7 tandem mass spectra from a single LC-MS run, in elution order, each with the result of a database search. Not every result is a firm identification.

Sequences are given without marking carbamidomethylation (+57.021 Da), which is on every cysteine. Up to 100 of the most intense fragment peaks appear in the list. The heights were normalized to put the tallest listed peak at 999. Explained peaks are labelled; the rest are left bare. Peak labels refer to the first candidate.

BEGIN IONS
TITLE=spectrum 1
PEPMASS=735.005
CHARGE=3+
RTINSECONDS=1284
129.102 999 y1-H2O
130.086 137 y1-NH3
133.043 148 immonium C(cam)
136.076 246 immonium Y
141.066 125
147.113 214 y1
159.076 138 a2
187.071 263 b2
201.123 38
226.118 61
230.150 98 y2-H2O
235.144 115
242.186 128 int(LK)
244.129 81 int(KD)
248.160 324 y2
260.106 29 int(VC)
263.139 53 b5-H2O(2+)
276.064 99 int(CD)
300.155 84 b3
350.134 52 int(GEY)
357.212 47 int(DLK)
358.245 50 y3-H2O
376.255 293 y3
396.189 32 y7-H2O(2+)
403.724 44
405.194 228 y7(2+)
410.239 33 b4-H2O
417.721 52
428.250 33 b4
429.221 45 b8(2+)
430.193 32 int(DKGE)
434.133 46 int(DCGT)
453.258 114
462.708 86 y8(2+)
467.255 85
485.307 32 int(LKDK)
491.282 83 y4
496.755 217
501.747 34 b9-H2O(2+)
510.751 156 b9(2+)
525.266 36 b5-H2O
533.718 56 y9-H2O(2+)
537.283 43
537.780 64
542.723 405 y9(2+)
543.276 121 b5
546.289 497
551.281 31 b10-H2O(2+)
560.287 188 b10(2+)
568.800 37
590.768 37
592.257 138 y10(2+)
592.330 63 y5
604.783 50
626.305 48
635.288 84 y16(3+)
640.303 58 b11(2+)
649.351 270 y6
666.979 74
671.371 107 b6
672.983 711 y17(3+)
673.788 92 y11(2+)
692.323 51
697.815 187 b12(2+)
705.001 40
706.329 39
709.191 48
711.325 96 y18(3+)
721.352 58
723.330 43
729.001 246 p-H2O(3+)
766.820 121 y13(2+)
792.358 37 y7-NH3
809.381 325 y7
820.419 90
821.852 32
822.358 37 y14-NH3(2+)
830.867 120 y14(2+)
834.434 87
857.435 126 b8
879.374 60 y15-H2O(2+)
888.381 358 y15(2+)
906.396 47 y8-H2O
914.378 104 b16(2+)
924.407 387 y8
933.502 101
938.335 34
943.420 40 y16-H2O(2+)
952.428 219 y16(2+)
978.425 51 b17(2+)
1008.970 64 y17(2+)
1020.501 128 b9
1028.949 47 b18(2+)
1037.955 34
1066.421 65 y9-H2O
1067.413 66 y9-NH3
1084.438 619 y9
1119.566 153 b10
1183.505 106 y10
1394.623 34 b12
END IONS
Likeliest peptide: ADLKDKGEYVCDCGTDKTK, secure

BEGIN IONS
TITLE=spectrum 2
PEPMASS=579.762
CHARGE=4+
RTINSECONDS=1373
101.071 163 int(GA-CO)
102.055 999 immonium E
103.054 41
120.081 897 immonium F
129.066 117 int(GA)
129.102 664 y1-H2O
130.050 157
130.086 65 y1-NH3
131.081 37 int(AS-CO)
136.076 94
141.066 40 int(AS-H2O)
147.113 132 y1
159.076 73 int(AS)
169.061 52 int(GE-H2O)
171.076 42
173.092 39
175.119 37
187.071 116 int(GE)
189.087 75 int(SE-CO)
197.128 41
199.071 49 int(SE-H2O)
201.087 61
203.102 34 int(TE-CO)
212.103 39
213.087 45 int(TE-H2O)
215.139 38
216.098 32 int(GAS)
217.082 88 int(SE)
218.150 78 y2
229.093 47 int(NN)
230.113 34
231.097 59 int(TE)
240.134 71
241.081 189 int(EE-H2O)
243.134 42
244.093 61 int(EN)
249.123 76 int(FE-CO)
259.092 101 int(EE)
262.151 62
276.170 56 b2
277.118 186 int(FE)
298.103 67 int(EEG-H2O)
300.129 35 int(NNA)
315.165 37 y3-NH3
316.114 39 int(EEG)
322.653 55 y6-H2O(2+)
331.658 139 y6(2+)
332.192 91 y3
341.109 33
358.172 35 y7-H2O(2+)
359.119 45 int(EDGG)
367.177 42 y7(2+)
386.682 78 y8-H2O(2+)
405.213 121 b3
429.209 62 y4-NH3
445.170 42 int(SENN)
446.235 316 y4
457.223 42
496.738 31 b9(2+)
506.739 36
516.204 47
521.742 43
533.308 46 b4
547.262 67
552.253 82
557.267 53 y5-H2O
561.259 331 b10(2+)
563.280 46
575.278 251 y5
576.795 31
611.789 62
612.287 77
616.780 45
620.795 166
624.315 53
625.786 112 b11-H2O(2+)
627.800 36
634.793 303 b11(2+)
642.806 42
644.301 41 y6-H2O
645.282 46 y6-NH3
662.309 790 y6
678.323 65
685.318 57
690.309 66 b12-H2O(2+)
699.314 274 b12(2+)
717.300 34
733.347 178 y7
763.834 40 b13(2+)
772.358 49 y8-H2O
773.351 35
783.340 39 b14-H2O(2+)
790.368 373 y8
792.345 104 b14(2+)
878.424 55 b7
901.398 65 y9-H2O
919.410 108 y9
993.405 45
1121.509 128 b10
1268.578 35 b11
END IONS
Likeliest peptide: KFEKTEDGGEFEEGASENNAK, secure

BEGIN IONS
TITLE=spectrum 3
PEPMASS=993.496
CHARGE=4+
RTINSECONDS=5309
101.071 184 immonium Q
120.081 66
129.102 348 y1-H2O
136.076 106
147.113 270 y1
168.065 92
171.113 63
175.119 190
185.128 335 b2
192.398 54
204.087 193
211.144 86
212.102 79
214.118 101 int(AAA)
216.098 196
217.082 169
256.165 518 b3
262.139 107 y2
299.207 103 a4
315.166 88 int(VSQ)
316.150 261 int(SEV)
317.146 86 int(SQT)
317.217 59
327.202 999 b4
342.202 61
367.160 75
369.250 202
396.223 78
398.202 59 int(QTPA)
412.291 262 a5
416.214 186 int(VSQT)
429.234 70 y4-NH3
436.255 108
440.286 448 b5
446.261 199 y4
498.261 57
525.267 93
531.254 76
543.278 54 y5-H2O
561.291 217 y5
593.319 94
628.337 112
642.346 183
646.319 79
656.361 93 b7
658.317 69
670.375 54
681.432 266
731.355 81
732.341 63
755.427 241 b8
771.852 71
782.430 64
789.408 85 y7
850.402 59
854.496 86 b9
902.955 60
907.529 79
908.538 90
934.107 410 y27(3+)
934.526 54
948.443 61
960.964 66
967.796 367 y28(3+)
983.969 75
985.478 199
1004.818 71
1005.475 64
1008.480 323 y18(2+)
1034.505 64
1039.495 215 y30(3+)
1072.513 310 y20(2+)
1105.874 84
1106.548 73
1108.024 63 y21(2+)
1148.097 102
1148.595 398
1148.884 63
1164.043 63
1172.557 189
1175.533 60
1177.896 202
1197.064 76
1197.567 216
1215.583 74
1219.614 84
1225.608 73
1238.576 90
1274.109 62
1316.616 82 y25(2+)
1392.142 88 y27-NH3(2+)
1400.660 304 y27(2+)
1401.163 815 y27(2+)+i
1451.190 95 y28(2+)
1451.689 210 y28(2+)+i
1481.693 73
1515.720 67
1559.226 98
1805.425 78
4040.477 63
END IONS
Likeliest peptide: LAAAISEVVSQTPASTTQAGAPPRDTSQSDKDLDDALDK as its M+1 isotope, favoured / LAAAISEVVSQTPASTTQ(+0.98)AGAPPRDTSQSDKDLDDALDK, outside chance

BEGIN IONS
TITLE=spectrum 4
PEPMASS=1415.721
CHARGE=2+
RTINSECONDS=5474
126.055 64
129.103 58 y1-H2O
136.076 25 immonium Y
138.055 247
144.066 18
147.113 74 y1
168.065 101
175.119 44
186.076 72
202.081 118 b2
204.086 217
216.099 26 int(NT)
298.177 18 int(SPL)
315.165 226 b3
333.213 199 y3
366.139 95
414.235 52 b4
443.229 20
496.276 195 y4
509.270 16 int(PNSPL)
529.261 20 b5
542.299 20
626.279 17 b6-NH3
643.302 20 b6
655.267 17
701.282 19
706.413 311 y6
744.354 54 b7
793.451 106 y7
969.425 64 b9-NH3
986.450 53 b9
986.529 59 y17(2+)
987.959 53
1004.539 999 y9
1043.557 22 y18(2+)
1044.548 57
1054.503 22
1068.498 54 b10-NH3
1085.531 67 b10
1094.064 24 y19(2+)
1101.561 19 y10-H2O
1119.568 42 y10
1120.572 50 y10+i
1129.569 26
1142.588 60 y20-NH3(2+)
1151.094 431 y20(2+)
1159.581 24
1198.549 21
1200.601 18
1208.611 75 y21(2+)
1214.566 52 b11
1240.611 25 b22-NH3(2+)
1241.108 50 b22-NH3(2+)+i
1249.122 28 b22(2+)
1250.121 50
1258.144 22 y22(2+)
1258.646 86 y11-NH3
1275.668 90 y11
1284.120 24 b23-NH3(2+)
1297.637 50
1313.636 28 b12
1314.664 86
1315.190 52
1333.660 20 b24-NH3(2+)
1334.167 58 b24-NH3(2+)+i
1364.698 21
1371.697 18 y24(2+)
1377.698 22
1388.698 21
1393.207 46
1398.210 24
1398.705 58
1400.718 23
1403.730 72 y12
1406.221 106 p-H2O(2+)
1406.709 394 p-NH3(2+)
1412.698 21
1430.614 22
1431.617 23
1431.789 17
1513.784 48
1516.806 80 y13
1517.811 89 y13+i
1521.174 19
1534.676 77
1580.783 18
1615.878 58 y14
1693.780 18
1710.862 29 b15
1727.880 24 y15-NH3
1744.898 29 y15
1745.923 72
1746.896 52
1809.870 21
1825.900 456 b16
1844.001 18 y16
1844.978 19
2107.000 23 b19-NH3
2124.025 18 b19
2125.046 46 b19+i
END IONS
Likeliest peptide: SNLVDNTNQVEVLQRDPNSPLYSVK as its M+1 isotope, probable

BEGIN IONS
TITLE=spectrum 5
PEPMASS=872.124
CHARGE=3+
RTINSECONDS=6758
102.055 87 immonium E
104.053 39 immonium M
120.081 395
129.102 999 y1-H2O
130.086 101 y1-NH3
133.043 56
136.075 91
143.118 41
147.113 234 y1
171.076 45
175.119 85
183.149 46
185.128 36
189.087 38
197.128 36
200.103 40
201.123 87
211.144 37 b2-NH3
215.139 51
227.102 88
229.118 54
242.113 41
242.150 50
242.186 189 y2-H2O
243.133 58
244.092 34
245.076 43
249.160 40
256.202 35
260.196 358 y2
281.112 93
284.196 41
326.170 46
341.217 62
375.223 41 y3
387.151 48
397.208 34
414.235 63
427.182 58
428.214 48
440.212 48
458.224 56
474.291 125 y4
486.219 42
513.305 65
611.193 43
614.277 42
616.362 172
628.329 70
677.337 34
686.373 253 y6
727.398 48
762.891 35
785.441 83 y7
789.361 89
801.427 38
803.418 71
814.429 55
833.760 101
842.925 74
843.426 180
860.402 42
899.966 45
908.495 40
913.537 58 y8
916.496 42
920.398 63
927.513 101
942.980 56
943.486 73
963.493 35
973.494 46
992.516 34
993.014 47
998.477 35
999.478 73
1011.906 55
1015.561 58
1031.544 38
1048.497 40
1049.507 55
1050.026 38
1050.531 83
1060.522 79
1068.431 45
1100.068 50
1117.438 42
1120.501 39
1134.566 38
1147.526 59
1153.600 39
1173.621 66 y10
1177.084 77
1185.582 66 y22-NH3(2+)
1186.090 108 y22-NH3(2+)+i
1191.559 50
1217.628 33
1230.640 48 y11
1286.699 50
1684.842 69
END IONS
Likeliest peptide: VKGDMDVSVPKVEGEMKVPDVDIK, probable

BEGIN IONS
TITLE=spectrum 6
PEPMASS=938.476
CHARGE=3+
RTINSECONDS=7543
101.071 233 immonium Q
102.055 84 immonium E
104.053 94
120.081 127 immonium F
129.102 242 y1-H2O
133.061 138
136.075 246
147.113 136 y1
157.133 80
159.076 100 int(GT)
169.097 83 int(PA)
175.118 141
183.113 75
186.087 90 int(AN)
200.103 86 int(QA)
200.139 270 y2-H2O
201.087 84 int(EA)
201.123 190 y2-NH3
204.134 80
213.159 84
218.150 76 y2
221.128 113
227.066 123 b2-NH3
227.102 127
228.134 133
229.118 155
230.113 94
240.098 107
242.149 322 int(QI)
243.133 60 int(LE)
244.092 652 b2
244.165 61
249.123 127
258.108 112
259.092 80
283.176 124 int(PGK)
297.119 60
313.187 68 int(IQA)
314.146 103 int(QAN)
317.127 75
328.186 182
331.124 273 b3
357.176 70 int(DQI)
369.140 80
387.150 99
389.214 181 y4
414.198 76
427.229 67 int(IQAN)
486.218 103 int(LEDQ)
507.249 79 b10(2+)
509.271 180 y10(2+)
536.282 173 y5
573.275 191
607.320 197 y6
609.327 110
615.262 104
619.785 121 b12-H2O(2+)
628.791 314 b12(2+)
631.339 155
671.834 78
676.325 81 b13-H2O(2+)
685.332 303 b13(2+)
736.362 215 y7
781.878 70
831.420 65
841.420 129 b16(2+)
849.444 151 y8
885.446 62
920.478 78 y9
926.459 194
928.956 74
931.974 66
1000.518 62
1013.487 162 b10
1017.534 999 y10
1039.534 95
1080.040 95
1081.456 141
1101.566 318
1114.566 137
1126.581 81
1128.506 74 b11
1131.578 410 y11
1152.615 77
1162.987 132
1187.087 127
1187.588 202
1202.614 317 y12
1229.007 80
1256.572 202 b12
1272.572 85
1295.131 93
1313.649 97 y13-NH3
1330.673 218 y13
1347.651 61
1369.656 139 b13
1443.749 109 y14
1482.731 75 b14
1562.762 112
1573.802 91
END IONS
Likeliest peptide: DQSPGKGTLEDQIIQANPALEAFGNAK as its M+1 isotope, probable

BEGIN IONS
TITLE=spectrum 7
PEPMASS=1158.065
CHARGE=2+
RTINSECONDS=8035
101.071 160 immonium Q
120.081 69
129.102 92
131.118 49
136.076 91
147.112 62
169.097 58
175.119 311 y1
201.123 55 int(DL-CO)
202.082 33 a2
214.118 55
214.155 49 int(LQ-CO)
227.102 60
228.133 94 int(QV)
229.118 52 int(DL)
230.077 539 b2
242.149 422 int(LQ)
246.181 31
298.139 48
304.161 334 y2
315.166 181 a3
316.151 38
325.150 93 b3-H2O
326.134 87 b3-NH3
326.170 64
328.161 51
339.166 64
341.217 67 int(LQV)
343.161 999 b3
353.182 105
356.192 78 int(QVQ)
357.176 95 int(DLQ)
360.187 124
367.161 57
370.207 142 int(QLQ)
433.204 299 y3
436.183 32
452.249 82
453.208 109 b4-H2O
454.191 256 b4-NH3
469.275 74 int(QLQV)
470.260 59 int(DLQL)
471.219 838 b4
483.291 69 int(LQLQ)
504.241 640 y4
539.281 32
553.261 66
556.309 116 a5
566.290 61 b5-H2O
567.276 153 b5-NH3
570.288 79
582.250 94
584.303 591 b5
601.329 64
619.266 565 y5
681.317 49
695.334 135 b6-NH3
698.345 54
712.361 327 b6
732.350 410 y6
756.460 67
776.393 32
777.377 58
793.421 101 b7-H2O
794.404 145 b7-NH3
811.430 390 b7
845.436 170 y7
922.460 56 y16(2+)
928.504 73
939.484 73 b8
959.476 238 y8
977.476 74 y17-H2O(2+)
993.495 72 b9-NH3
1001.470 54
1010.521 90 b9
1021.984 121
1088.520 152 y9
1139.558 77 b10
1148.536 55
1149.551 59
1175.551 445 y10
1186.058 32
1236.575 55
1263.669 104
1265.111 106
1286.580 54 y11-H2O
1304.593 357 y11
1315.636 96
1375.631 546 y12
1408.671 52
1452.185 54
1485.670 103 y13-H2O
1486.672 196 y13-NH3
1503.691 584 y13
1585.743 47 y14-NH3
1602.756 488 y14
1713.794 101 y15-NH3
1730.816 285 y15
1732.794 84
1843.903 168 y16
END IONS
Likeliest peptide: NDLQLQVQAESENLLDAEER as its M+1 isotope, probable

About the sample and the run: The sample was taken from Homo sapiens. Conditions of this sample: method: strong cation exchange fractionation; extract: strong cation exchange peptide fraction; fraction: SCX fraction 4. Digestion enzyme: trypsin. These are HCD spectra.